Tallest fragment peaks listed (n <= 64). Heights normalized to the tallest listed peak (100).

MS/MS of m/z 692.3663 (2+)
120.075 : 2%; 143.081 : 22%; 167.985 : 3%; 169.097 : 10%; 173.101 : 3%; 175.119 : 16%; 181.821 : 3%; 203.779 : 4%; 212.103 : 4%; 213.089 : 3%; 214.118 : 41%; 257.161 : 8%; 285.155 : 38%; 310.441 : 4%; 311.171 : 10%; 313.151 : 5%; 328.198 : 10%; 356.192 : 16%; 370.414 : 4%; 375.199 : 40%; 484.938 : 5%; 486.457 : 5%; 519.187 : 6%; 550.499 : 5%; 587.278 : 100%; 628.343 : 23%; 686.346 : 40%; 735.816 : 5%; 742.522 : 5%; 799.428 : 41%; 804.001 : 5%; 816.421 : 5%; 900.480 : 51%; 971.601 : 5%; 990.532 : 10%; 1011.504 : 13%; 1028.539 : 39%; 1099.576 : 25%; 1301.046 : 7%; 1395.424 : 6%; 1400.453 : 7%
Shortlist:
* AAAAAQTLVPDAER (99%)
Elemental formula: C58H98N18O21; Error: +1.9 ppm; Explained intensity: 77%; Bonds covered: 10 of 13; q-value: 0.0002; Neutral mass: 1382.718 Da; Stretches of unproven order: P10-D11, A12-E13
Annotated peaks: y1 at 175.119; y3 at 375.199; y5 at 587.278; y6 at 686.346; y7 at 799.428; y8 at 900.480; y9 at 1028.539; y10 at 1099.576; b2 at 143.081; b3 at 214.118; b4 at 285.155; b5 at 356.192; y9-NH3 at 1011.504; a4 at 257.161; a5 at 328.198; internal PD at 213.089

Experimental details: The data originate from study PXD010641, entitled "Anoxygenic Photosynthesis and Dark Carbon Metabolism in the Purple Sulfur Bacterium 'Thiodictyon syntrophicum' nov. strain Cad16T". The biological material was derived from Candidatus Thiodictyon syntrophicum str. Cad16. The protease used was trypsin. Fragment spectra were generated by HCD and measured on Q Exactive.